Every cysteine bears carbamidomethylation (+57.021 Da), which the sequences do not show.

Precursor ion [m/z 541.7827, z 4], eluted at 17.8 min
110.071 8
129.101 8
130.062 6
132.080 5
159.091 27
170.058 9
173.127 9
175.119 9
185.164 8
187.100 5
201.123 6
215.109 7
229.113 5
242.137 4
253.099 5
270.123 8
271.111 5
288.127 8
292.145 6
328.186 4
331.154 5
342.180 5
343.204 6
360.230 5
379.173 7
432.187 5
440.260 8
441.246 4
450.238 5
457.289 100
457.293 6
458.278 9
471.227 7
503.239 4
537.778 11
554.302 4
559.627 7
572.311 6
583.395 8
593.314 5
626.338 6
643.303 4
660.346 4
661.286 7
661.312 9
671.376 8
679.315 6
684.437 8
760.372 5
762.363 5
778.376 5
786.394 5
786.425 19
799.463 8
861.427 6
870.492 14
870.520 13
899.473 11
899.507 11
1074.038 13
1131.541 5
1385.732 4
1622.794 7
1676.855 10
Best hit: WTVTPGHSAAGTVIDVDPGKR
Est. probability: 0.99
Calculated monoisotopic mass: 2163.1073 Da; Precursor mass error: -2.6 ppm; Share of listed intensity explained: 53%; Bonds covered: 11 of 20; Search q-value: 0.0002; Precursor neutral mass: 2163.102 Da
Peak identities:
  110.071 immonium H
  159.091 immonium W
  173.127 int(TV-CO)
  175.119 y1
  201.123 int(TV)
  229.113 int(ID)
  270.123 b2-H2O
  288.127 b2
  328.186 int(VID)
  343.204 y3-NH3
  360.230 y3
  379.173 int(PGHS)
  440.260 y4-NH3
  441.246 y8-H2O 2+
  450.238 y8 2+
  457.289 y4
  554.302 y5-H2O
  559.627 y17 3+
  572.311 y5
  593.314 y18 3+
  626.338 y19 3+
  671.376 y6
  786.425 y7
  899.507 y8
  1385.732 y14
  1676.855 y17

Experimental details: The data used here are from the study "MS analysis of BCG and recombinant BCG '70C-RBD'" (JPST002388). Sample details: organism: Mycobacterium bovis BCG; medium: Sauton medium; extract: SDS-PAGE gel band, in-gel trypsin digest. The sample was digested using trypsin. The mass spectrometer used for acquisition was TripleTOF 5600.